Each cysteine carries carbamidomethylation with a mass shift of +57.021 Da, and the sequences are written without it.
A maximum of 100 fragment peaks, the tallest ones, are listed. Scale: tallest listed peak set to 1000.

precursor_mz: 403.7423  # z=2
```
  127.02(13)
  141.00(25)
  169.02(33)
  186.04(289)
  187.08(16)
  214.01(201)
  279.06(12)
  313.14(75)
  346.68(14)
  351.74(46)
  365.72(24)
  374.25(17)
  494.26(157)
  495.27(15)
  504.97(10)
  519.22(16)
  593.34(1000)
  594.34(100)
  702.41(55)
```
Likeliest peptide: NVVIYAK
Certainty: near certain
Modified residues: none
Elemental formula: C38H63N9O10
Calculated mass: 805.4698 Da
Precursor error: +0.3 ppm
Matched intensity: 87%
Bond coverage: 2 of 6
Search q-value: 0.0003
Neutral mass: 805.470 Da
Stretches of unproven order: N1-V2, I4-K7
Labelled peaks:
mz,ion
593.34,y5
186.04,a2
214.01,b2
494.26,y4
594.34,y5 isotope
313.14,b3
495.27,y4 isotope

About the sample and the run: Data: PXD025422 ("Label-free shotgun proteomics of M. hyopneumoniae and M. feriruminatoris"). Species in the dataset: Mesomycoplasma hyopneumoniae 232 and Mycoplasma feriruminatoris. Recorded for this sample: strain: 232; material: cells; medium: Hayflick medium without glucose with 0.5% sodium pyruvate; time: 48 h growth. The protein sample was treated with trypsin for digestion. How were the spectra acquired? On LTQ Orbitrap Velos, using CID. Fragment tolerance: 0.5 m/z.